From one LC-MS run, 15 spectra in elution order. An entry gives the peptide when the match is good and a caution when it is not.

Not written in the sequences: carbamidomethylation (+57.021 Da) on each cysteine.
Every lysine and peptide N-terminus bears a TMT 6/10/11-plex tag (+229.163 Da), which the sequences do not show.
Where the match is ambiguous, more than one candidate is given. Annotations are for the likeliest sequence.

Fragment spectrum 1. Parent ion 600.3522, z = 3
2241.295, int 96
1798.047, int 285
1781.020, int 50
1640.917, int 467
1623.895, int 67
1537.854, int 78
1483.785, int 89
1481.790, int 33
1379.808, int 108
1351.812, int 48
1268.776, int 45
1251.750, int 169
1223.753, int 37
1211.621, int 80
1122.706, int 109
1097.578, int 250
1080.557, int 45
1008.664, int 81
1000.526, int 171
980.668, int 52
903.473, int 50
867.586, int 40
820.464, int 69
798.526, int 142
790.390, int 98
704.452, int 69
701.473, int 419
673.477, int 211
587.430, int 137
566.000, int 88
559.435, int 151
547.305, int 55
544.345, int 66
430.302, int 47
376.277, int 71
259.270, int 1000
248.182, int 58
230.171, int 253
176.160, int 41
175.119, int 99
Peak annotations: [(175.119, "y1"), (547.305, "y4"), (790.390, "y6"), (903.473, "y7"), (1000.526, "y8"), (1097.578, "y9"), (1211.621, "y10"), (587.430, "b1"), (701.473, "b2"), (798.526, "b3"), (1008.664, "b5"), (1122.706, "b6"), (1251.750, "b7"), (1379.808, "b8"), (1080.557, "y9-NH3"), (559.435, "a1"), (673.477, "a2"), (980.668, "a5"), (1223.753, "a7"), (1351.812, "a8"), (1798.047, "precursor"), (230.171, "cleaved tag")]
Top candidate: KNPPINEQMLR via the M+1 peak
Confidence: firm, 99%
Cleavages seen: 9 of 10
Organism: Bacillus subtilis

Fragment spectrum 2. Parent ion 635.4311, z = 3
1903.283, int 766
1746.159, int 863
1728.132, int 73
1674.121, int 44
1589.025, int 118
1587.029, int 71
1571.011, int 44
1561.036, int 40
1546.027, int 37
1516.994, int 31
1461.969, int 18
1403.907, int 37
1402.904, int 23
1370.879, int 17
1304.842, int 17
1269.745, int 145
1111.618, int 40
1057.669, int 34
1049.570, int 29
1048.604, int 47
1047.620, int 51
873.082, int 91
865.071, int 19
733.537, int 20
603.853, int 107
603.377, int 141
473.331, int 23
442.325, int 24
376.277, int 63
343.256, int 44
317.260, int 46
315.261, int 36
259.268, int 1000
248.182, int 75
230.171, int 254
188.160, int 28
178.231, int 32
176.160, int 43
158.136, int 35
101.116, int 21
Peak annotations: [(376.277, "y1"), (733.537, "y2"), (1461.969, "y6"), (1561.036, "y7"), (343.256, "b1"), (442.325, "b2"), (1057.669, "b5"), (315.261, "a1"), (1903.283, "precursor"), (230.171, "cleaved tag")]
Top candidate: IVKEEIKK via the M+1 peak
Confidence: fair, 80%

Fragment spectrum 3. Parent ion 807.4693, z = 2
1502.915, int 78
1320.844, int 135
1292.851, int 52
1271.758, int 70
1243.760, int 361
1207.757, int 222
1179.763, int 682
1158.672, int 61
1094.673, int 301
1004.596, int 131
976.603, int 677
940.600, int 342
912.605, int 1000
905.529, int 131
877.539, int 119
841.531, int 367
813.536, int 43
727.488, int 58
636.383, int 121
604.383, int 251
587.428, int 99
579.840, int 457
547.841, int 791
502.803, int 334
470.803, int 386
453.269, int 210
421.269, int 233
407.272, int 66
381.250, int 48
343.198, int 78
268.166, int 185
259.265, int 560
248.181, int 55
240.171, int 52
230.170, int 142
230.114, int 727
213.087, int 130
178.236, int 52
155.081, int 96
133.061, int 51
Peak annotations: [(133.061, "y1"), (230.114, "y2"), (343.198, "y3"), (587.428, "b1"), (905.529, "b4"), (1004.596, "b5"), (502.803, "b5++"), (1158.672, "b7"), (579.840, "b7++"), (1271.758, "b8"), (636.383, "b8++"), (213.087, "y2-NH3"), (727.488, "b3-CH4SO"), (841.531, "b4-CH4SO"), (940.600, "b5-CH4SO"), (1094.673, "b7-CH4SO"), (1207.757, "b8-CH4SO"), (1320.844, "b9-CH4SO"), (877.539, "a4"), (976.603, "a5"), (1243.760, "a8"), (268.166, "internal-PGI"), (381.250, "internal-PGIL"), (230.170, "cleaved tag")]
Top candidate: KGM[+15.9949]NVPGILPN
Confidence: good, 90%
Cleavages seen: 7 of 10
Organism: Bacillus subtilis

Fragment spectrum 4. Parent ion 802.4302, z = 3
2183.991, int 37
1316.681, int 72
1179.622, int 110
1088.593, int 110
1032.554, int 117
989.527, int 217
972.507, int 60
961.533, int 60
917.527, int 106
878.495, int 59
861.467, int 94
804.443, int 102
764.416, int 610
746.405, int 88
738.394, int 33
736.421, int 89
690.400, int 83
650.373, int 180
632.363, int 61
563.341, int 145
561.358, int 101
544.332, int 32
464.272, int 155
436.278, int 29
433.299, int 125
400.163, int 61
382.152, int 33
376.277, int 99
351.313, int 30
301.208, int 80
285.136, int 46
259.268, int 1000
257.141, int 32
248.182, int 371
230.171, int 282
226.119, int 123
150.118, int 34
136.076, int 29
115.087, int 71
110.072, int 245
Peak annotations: [(376.277, "y1"), (433.299, "y2"), (561.358, "y3"), (690.400, "y4"), (804.443, "y5"), (917.527, "y6"), (1032.554, "y7"), (1179.622, "y8"), (1316.681, "y9"), (301.208, "b1"), (464.272, "b2"), (563.341, "b3"), (650.373, "b4"), (764.416, "b5"), (861.467, "b6"), (989.527, "b7"), (1088.593, "b8"), (544.332, "y3-NH3"), (632.363, "b4-H2O"), (746.405, "b5-H2O"), (972.507, "b7-NH3"), (436.278, "a2"), (736.421, "a5"), (961.533, "a7"), (226.119, "internal-PQ"), (257.141, "internal-HF-CO"), (285.136, "internal-HF"), (400.163, "internal-HFD"), (110.072, "H immonium"), (136.076, "Y immonium"), (230.171, "cleaved tag")]
Top candidate: AYVSNPQVHFDLNEQGK via the M+1 peak
Confidence: firm, 99%
Cleavages seen: 16 of 16
Organism: Bacillus subtilis

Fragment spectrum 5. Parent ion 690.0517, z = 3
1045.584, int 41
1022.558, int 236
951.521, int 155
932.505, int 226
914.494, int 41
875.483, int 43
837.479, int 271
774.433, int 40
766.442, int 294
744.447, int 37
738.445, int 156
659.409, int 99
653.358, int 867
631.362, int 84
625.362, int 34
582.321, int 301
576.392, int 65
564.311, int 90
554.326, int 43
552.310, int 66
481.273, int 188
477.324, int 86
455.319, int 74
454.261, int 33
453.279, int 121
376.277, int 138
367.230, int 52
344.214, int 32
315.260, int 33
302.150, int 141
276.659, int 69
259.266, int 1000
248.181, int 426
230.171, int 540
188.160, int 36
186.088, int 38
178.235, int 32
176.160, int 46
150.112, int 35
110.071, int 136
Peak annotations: [(302.150, "y2"), (659.409, "y3"), (774.433, "y4"), (875.483, "y5"), (932.505, "y6"), (1045.584, "y7"), (367.230, "b1"), (454.261, "b2"), (582.321, "b3"), (653.358, "b4"), (766.442, "b5"), (837.479, "b6"), (951.521, "b7"), (1022.558, "b8"), (914.494, "y6-H2O"), (564.311, "b3-H2O"), (554.326, "a3"), (625.362, "a4"), (738.445, "a5"), (186.088, "internal-AN"), (455.319, "internal-KP"), (631.362, "internal-GTDK"), (110.071, "H immonium"), (230.171, "cleaved tag")]
Top candidate: HSQALANALGTDKPW via the M+1 peak
Confidence: firm, 99%
Cleavages seen: 13 of 14
Organism: Bacillus subtilis

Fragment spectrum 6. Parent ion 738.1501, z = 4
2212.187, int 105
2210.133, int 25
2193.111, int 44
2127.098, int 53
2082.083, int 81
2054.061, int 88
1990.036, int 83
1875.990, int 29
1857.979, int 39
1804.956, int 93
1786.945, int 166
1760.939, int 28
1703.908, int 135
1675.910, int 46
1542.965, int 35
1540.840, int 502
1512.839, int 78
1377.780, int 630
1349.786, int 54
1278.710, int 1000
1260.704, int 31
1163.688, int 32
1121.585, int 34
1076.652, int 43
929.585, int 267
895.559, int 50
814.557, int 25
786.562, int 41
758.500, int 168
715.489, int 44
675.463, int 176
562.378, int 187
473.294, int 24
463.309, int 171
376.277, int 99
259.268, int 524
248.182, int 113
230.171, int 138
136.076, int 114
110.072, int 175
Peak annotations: [(376.277, "y1"), (463.309, "y2"), (562.378, "y3"), (675.463, "y4"), (715.489, "b2"), (814.557, "b3"), (929.585, "b4"), (1076.652, "b5"), (1163.688, "b6"), (1278.710, "b7"), (1377.780, "b8"), (1540.840, "b9"), (1703.908, "b10"), (1804.956, "b11"), (1875.990, "b12"), (1990.036, "b13"), (2127.098, "b14"), (758.500, "y5-CH4SO"), (895.559, "y6-CH4SO"), (1260.704, "b7-H2O"), (1786.945, "b11-H2O"), (1857.979, "b12-H2O"), (2210.133, "b15-CH4SO"), (786.562, "a3"), (1349.786, "a8"), (1675.910, "a10"), (110.072, "H immonium"), (136.076, "Y immonium"), (230.171, "cleaved tag")]
Top candidate: KQVDFSDVYYTANHM[+15.9949]IVSK via the M+1 peak
Confidence: firm, 98%
Cleavages seen: 17 of 18
Organism: Bacillus subtilis

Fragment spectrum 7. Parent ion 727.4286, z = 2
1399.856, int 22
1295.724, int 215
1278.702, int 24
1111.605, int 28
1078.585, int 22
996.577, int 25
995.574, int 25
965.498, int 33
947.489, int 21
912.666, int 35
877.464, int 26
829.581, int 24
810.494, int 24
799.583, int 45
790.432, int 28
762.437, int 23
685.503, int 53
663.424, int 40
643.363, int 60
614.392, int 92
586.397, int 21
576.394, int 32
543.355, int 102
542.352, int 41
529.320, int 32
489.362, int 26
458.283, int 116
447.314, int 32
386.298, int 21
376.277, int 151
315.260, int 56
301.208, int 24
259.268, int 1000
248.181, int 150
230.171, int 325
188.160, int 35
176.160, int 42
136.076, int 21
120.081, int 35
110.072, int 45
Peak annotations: [(376.277, "y1"), (489.362, "y2"), (576.394, "y3"), (663.424, "y4"), (810.494, "y5"), (995.574, "y7"), (458.283, "b2"), (529.320, "b3"), (643.363, "b4"), (790.432, "b5"), (877.464, "b6"), (315.260, "a1"), (762.437, "a5"), (120.081, "F immonium"), (230.171, "cleaved tag"), (996.577, "y7 isotope")]
Top candidate: LDANFSSLK via the M+1 peak
Confidence: firm, 99%
Cleavages seen: 7 of 8
Organism: Bacillus subtilis

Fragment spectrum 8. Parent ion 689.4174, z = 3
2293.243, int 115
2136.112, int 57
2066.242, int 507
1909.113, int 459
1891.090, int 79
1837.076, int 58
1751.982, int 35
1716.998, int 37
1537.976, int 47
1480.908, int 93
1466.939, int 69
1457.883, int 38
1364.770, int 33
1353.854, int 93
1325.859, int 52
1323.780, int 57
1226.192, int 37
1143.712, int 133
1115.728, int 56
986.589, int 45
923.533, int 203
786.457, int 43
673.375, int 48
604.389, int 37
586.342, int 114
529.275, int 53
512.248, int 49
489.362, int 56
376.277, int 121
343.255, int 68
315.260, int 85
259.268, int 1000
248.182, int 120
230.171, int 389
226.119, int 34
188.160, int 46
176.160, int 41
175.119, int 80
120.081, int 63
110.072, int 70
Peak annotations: [(175.119, "y1"), (529.275, "y4"), (923.533, "y8"), (1480.908, "y11"), (343.255, "b1"), (586.342, "b3"), (673.375, "b4"), (786.457, "b5"), (1143.712, "b6"), (1353.854, "b8"), (1466.939, "b9"), (1537.976, "b10"), (512.248, "y4-NH3"), (315.260, "a1"), (1115.728, "a6"), (1325.859, "a8"), (2066.242, "precursor"), (230.171, "cleaved tag")]
Top candidate: IQN[+0.9840]SIKPLLAPQER
Confidence: good, 85%
Alternative assignments: IQ[+0.9840]NSIKPLLAPQER [speculative, 10%]
Cleavages seen: 9 of 13
Organism: Bacillus subtilis

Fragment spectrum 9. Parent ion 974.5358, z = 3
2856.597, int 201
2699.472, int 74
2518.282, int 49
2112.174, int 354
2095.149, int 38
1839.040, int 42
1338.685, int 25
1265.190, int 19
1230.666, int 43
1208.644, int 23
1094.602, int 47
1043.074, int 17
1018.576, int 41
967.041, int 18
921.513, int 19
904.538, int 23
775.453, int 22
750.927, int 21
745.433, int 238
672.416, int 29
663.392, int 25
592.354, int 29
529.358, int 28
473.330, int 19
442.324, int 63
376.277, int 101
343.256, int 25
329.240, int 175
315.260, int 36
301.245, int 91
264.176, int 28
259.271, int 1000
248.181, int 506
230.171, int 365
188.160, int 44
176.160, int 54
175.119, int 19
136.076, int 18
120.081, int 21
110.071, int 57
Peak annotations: [(376.277, "y1"), (592.354, "y3"), (663.392, "y4"), (904.538, "y6"), (1018.576, "y7"), (1230.666, "y9"), (329.240, "b1"), (442.324, "b2"), (529.358, "b3"), (745.433, "b5"), (1208.644, "b20++"), (2112.174, "y17-CH4SO"), (1839.040, "b15-CH4SO"), (301.245, "a1"), (120.081, "F immonium"), (230.171, "cleaved tag")]
Top candidate: VISTDPM[+15.9949]IFATIRPN[+0.9840]NIQASEK via the M+1 peak
Confidence: good, 90%
Cleavages seen: 11 of 21
Organism: Bacillus subtilis

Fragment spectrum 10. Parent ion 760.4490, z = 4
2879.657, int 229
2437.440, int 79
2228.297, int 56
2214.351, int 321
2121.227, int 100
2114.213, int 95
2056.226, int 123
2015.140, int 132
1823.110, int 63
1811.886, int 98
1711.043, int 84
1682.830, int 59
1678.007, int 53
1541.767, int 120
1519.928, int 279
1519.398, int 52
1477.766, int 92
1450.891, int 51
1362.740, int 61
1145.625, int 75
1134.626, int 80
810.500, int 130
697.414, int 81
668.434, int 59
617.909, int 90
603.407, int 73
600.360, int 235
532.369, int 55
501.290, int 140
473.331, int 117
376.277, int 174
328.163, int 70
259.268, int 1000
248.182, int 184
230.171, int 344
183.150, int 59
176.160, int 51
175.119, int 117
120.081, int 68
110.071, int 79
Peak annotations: [(175.119, "y1"), (1145.625, "y8"), (2015.140, "y14"), (2114.213, "y15"), (2437.440, "y18"), (501.290, "b3"), (600.360, "b4"), (697.414, "b5"), (810.500, "b6"), (230.171, "cleaved tag")]
Top candidate: AAEVPIIVAVNKIDKESANPDR via the M+2 peak
Confidence: good, 90%
Cleavages seen: 8 of 21
Organism: Bacillus subtilis

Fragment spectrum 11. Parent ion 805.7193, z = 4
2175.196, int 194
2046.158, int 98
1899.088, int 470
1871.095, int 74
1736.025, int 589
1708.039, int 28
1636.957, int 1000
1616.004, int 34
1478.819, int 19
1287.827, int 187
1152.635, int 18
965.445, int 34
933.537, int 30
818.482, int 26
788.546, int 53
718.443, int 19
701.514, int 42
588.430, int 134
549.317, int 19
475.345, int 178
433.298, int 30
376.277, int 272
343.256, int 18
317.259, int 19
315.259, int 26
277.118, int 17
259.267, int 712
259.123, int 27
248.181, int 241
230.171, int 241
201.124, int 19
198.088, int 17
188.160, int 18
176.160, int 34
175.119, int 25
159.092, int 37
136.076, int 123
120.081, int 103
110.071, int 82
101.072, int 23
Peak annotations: [(376.277, "y1"), (475.345, "y2"), (588.430, "y3"), (701.514, "y4"), (788.546, "y5"), (1287.827, "b5"), (1636.957, "b8"), (1736.025, "b9"), (1899.088, "b10"), (2046.158, "b11"), (2175.196, "b12"), (1708.039, "a9"), (1871.095, "a10"), (201.124, "internal-SL"), (277.118, "internal-FE"), (101.072, "Q immonium"), (120.081, "F immonium"), (136.076, "Y immonium"), (230.171, "cleaved tag")]
Top candidate: KKEVDFSDVYFEAGQSLLVK via the M+1 peak
Confidence: firm, 98%
Cleavages seen: 11 of 19
Organism: Bacillus subtilis

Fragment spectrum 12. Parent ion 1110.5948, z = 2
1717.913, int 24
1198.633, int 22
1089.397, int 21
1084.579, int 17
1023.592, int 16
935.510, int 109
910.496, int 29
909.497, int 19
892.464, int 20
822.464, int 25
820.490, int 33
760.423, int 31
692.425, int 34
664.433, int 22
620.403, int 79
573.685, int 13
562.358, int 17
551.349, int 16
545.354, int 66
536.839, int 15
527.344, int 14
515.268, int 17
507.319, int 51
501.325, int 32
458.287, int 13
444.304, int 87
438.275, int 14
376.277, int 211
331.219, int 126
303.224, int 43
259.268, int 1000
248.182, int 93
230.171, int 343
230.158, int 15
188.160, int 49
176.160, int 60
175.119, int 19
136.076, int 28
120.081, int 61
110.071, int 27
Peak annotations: [(376.277, "y1"), (507.319, "y2"), (620.403, "y3"), (822.464, "y5"), (909.497, "y6"), (331.219, "b1"), (444.304, "b2"), (545.354, "b3"), (692.425, "b4"), (935.510, "b6"), (892.464, "y6-NH3"), (527.344, "b3-H2O"), (303.224, "a1"), (120.081, "F immonium"), (230.171, "cleaved tag"), (910.496, "y6 isotope")]
Top candidate: TITFQDFNLSSDLMK via the M+2 peak
Confidence: good, 95%
Alternative assignments: TITFQDFN[+0.9840]LSSDLMK via the M+1 peak [speculative, 5%]
Cleavages seen: 10 of 14
Organism: Bacillus subtilis

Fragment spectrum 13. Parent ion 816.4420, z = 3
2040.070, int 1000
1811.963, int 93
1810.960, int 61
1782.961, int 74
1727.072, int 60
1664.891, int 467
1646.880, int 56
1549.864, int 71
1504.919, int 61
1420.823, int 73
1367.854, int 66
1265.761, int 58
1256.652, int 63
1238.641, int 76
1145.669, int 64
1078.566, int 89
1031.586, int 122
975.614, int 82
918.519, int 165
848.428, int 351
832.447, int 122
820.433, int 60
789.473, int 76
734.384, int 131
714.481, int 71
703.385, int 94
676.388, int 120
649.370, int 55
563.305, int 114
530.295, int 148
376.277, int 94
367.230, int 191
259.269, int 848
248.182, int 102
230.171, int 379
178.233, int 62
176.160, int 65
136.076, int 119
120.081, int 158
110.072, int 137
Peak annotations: [(367.230, "b1"), (530.295, "b2"), (734.384, "b4"), (848.428, "b5"), (832.447, "b10++"), (1810.960, "b11"), (649.370, "a3"), (820.433, "a5"), (1782.961, "a11"), (703.385, "internal-TKED"), (110.072, "H immonium"), (120.081, "F immonium"), (136.076, "Y immonium"), (230.171, "cleaved tag"), (1811.963, "b11 isotope")]
Top candidate: HYFGNITKEDFLDLIY via the M+1 peak
Confidence: good, 85%
Cleavages seen: 6 of 15
Organism: Bacillus subtilis

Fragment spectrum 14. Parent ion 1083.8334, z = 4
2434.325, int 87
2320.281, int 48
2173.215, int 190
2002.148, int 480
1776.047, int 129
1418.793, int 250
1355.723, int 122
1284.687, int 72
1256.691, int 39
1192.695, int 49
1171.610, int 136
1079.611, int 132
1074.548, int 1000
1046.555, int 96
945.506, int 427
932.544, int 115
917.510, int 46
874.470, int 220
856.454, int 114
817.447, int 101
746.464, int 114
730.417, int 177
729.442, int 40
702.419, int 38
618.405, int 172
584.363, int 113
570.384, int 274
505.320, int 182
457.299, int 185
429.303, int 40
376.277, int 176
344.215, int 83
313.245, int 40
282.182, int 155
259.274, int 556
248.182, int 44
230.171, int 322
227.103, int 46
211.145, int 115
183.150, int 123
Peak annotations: [(376.277, "y1"), (505.320, "y2"), (618.405, "y3"), (746.464, "y4"), (932.544, "y5"), (1079.611, "y6"), (1192.695, "y7"), (1418.793, "y9"), (1776.047, "y10"), (2002.148, "y12"), (2173.215, "y14"), (2320.281, "y15"), (2434.325, "y16"), (344.215, "b1"), (457.299, "b2"), (570.384, "b3"), (730.417, "b4"), (817.447, "b5"), (874.470, "b6"), (945.506, "b7"), (1074.548, "b8"), (1171.610, "b9"), (1284.687, "b10"), (1355.723, "b11"), (729.442, "y4-NH3"), (856.454, "b6-H2O"), (429.303, "a2"), (702.419, "a4"), (917.510, "a7"), (1046.555, "a8"), (1256.691, "a10"), (183.150, "internal-PL-CO"), (211.145, "internal-PL"), (227.103, "internal-EP"), (282.182, "internal-PLA"), (584.363, "internal-PEK"), (230.171, "cleaved tag")]
Top candidate: NIICSGAEPLAVTDNLNFGNPEKPEIFWQIEK via the M+1 peak
Confidence: good, 95%
Cleavages seen: 24 of 31
Organism: Bacillus subtilis

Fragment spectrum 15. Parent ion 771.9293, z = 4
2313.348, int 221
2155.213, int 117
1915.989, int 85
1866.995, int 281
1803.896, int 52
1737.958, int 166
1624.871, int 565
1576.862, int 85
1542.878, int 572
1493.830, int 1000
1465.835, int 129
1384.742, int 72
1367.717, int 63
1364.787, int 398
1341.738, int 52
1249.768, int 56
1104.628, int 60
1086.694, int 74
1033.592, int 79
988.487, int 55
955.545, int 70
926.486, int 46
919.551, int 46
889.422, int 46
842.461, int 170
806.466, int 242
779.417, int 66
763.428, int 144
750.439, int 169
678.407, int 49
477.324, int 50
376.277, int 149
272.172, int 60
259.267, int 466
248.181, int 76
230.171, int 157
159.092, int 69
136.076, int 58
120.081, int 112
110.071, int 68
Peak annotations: [(272.172, "y2"), (678.407, "y6"), (806.466, "y8"), (919.551, "y9"), (1033.592, "y10"), (1104.628, "y11"), (1086.694, "b6"), (1249.768, "b7"), (1364.787, "b8"), (1493.830, "b9"), (1624.871, "b10"), (1737.958, "b11"), (1866.995, "b12"), (1465.835, "a9"), (110.071, "H immonium"), (136.076, "Y immonium"), (230.171, "cleaved tag")]
Top candidate: KLEGISYDEMLELANLGAGVLHPR via the M+1 peak
Confidence: firm, 99%
Cleavages seen: 13 of 23
Organism: Bacillus subtilis

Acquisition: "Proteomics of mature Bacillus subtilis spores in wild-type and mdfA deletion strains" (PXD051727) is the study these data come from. This one is from Bacillus subtilis PY79. The sample: strain: PY79; material: mature spores; extract: high pH reversed-phase peptide fraction; fraction: 6. enzyme=trypsin. Instrument = Orbitrap Fusion.